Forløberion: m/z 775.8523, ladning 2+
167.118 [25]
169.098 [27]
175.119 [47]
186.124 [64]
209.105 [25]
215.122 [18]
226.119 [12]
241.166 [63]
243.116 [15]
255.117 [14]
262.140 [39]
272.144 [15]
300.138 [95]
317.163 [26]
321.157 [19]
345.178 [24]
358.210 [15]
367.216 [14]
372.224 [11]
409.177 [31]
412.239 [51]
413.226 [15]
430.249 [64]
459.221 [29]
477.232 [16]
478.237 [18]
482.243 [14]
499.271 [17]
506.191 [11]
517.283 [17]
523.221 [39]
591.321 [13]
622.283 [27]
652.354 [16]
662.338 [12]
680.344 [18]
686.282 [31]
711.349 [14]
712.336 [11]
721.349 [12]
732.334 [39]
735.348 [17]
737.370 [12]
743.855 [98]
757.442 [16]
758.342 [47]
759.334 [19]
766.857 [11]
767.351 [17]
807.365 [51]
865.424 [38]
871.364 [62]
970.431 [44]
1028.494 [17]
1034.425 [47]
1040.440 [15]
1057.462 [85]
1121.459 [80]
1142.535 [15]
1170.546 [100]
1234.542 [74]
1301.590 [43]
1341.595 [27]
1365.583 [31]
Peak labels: {"y2": 262.140, "y3": 409.177, "y4": 523.221, "y5": 686.282, "y7": 871.364, "y8": 1034.425, "y9": 1121.459, "y10": 1234.542, "y11": 1365.583, "b1": 186.124, "b2": 317.163, "b3": 430.249, "b4": 517.283, "b5": 680.344, "b6": 737.370, "b7": 865.424, "b8": 1028.494, "b9": 1142.535, "y3-CH4SO": 345.178, "y4-CH4SO": 459.221, "y4-NH3": 506.191, "y5-CH4SO": 622.283, "y7-CH4SO": 807.365, "y8-CH4SO": 970.431, "y9-CH4SO": 1057.462, "y10-CH4SO": 1170.546, "y11-CH4SO": 1301.590, "b2-NH3": 300.138, "b3-H2O": 412.239, "b3-NH3": 413.226, "b4-H2O": 499.271, "b5-H2O": 662.338, "a5": 652.354, "parent-CH4SO++": 743.855, "parent-H2O++": 766.857}
Best candidate: (cam)-KMLSYGQYNM(ox)DK
Confidence: 0.55
Not ruled out: K(cam)MLSYGQYNM(ox)DK (confidence 0.30)
Localization is not certain.

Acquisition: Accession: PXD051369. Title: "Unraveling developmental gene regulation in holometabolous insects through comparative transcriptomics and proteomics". The material is from Bombyx mori. Experimental condition: material: whole animal; time: pupa, day 3 post-pupation; stage: pupa. Digest: trypsin. The instrument in this experiment was Orbitrap Exploris 480; ions were fragmented by HCD.